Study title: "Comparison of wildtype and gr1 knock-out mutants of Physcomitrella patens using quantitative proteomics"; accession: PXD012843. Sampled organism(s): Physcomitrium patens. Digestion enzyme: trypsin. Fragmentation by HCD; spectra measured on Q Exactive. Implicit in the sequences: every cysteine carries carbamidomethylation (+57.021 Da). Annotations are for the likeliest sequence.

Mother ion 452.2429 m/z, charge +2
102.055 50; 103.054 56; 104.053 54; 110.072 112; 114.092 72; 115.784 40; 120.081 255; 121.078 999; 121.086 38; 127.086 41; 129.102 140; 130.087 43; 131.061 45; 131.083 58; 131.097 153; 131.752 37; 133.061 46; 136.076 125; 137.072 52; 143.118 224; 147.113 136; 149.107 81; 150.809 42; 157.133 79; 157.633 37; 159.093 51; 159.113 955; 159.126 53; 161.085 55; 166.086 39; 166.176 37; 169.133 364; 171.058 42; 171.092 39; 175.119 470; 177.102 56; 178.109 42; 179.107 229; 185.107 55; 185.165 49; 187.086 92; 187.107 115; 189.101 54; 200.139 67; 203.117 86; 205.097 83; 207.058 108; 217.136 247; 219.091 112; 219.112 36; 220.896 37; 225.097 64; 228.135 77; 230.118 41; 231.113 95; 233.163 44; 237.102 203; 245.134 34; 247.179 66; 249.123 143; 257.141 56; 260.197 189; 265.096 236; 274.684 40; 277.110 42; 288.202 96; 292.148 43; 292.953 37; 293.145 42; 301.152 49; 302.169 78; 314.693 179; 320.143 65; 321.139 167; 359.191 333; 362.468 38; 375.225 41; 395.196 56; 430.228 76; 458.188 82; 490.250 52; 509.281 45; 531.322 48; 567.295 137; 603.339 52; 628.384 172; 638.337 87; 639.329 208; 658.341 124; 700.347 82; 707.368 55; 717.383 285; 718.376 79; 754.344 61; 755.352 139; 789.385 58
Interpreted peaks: 147.113 is y1 +K | 260.197 is y2 +L | 375.225 is y3 +D | 490.250 is y4 +D | 603.339 is y5 +L | 302.169 is y5^2 | 717.383 is y6 +N | 359.191 is y6^2 | 187.107 is b2 +SV | 301.152 is b3 +N | 129.102 is y1-H2O | 130.087 is y1-NH3 | 700.347 is y6-NH3 | 159.113 is a2 | 458.188 is internal-NLDD
Matches:
1) SVNLDDLK (0.99)
Mods: none
Molecular formula: C38H66N10O15
Calculated monoisotopic mass: 902.4709 Da
Intensity explained: 24%
Bonds covered: 6 of 7
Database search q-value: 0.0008
Protein match: Glycolipid transfer protein domain-containing protein (LOC112294806, A9SNR1)
Protein positions: 195-202
Taxon: Physcomitrium patens
Measured neutral mass: 902.471 Da